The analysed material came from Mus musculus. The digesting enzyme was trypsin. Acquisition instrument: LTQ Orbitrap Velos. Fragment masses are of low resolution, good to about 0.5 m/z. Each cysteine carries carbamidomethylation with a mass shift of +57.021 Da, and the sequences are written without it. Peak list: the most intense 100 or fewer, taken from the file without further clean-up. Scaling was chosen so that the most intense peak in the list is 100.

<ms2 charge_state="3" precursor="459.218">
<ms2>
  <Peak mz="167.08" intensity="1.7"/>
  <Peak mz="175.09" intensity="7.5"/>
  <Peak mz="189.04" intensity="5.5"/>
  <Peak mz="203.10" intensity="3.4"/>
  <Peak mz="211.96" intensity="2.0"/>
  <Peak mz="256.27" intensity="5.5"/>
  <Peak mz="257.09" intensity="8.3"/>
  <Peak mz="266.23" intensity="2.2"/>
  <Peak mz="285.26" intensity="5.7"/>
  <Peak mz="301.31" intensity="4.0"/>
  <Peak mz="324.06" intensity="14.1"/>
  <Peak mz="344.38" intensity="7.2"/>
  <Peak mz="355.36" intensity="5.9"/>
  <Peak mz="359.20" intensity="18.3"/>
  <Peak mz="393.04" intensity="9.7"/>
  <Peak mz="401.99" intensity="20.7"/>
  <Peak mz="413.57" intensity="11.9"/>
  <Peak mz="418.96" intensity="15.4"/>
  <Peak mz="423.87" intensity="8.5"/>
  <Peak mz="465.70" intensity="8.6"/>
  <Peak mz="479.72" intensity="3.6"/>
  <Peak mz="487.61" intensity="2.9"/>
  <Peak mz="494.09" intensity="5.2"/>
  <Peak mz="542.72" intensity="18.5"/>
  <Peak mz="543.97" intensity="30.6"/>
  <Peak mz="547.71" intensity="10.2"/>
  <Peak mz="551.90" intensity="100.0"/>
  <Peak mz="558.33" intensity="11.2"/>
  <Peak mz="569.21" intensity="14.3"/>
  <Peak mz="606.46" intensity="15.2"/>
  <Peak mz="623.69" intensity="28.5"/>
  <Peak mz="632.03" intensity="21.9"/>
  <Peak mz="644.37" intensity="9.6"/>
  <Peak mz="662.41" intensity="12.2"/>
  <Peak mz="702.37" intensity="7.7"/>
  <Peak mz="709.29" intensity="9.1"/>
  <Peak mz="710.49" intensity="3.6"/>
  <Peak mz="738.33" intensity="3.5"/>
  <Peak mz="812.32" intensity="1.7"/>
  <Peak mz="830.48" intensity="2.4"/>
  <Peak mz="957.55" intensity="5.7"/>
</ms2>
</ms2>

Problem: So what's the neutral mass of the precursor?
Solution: Result 1374.632 Da; calc: (m/z − 1.00728) × 3.

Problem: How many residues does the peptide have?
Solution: It contains 11 residues.

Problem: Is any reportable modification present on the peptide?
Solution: None.

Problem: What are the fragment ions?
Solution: 175.09 is y1 +R, 324.06 is y5++, 359.20 is y6++ +A, 423.87 is y7++ +E, 487.61 is y8++ +Q, 551.90 is y9++ +Q, 632.03 is y10++ +C, 401.99 is b3 +LCQ, 558.33 is y4-NH3, 542.72 is y9-H2O++

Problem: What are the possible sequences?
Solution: LCQQEAADRER
How sure: 99%